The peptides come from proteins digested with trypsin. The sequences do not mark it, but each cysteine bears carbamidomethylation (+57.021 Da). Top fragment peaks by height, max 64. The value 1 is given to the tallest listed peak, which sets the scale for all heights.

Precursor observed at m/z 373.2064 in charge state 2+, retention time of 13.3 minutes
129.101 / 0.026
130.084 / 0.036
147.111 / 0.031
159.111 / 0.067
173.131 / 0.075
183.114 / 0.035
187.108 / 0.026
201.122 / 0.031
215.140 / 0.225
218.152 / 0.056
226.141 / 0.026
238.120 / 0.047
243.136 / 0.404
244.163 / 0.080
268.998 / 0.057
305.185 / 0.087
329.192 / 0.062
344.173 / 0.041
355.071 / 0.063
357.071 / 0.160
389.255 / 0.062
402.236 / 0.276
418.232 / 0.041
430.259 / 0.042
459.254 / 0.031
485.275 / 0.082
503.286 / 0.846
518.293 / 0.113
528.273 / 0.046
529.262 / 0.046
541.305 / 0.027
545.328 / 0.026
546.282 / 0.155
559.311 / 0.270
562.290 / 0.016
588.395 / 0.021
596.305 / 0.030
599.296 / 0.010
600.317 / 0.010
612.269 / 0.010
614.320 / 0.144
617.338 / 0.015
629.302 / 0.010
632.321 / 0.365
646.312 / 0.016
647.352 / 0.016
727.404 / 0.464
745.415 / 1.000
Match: LETPSAK (confidence 0.99)
Mods: none; Intensity explained: 64%; Observed mass: 744.398 Da; Order not shown by the fragments: none
Fragment annotation:
129.101 / 0.026 y1-18
130.084 / 0.036 y1-17
147.111 / 0.031 y1
159.111 / 0.067 none
173.131 / 0.075 none
183.114 / 0.035 none
187.108 / 0.026 none
201.122 / 0.031 y2-17
215.140 / 0.225 a2
218.152 / 0.056 y2
226.141 / 0.026 none
238.120 / 0.047 none
243.136 / 0.404 b2
244.163 / 0.080 none
268.998 / 0.057 none
305.185 / 0.087 y3
329.192 / 0.062 none
344.173 / 0.041 b3
355.071 / 0.063 none
357.071 / 0.160 none
389.255 / 0.062 none
402.236 / 0.276 y4
418.232 / 0.041 none
430.259 / 0.042 none
459.254 / 0.031 none
485.275 / 0.082 y5-18
503.286 / 0.846 y5
518.293 / 0.113 none
528.273 / 0.046 b5
529.262 / 0.046 none
541.305 / 0.027 none
545.328 / 0.026 none
546.282 / 0.155 none
559.311 / 0.270 none
562.290 / 0.016 none
588.395 / 0.021 none
596.305 / 0.030 none
599.296 / 0.010 b6
600.317 / 0.010 none
612.269 / 0.010 none
614.320 / 0.144 y6-18
617.338 / 0.015 none
629.302 / 0.010 none
632.321 / 0.365 y6
646.312 / 0.016 none
647.352 / 0.016 none
727.404 / 0.464 none
745.415 / 1.000 p